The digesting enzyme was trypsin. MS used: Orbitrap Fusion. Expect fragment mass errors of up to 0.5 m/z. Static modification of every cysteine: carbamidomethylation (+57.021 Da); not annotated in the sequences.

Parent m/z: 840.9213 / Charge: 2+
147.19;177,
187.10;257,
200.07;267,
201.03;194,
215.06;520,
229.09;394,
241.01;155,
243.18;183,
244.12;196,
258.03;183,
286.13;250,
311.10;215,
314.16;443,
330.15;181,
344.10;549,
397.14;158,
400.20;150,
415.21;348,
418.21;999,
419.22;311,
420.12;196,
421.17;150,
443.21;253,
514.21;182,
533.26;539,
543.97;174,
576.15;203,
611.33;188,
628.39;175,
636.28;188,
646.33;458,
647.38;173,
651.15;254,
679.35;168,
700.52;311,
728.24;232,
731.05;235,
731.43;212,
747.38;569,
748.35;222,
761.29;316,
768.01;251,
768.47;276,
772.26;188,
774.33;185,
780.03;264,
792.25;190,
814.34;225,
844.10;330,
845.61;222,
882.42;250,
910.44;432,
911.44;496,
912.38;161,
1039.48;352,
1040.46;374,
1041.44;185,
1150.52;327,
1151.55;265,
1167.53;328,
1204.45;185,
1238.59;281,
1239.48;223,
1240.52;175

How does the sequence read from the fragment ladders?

A precursor at m/z 840.9213 with charge 2+ means a neutral mass of 1679.828 Da.

For the y series, read from the C-terminus and start from water plus a proton (19.018):
y1 147.19: +128.17 = K/Q
y? 418.21: +271.02 = a gap consistent with D + R
y? 533.26: +115.05 = D
y? 646.33: +113.07 = L/I
y? 747.38: +101.05 = T
y? 910.44: +163.06 = Y
y? 1039.48: +129.04 = E
y? 1167.53: +128.05 = K/Q
y? 1238.59: +71.06 = A
Going from the last y ion to the whole peptide (MH+): 442.25 = an open gap

The b series is read from the N-terminus and starts from a proton (1.007):
b2 215.06: +214.05 = a gap consistent with D + V, or L/I + T
b3 314.16: +99.10 = V
b4 443.21: +129.05 = E
b5 514.21: +71.00 = A

That gives [214.05 Da]VEA(K/Q)EYTLD[271.02 Da](K/Q); these steps do not settle the rest. L is written for L/I.

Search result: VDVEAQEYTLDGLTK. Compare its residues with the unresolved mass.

VD weighs 214.095, for the gap of 214.05.
GLT weighs 271.153, for the gap of 271.02.
The whole peptide comes to 1679.825 Da, against 1679.828 measured.

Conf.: confident
Peaks accounted for: 147.19 = y(1)+, 187.10 = a(2)+, 215.06 = b(2)+, 286.13 = a(3)+, 314.16 = b(3)+, 400.20 = y(4)-H2O+, 415.21 = a(4)+, 418.21 = y(4)+, 419.22 = y(4)+ iso1, 443.21 = b(4)+, 514.21 = b(5)+, 533.26 = y(5)+, 628.39 = y(6)-H2O+, 646.33 = y(6)+, 647.38 = y(6)+ iso1, 747.38 = y(7)+, 748.35 = y(7)+ iso1, 910.44 = y(8)+, 1039.48 = y(9)+, 1150.52 = y(10)-NH3+, 1151.55 = y(10)-NH3+ iso1, 1167.53 = y(10)+, 1238.59 = y(11)+, 1239.48 = y(11)+ iso1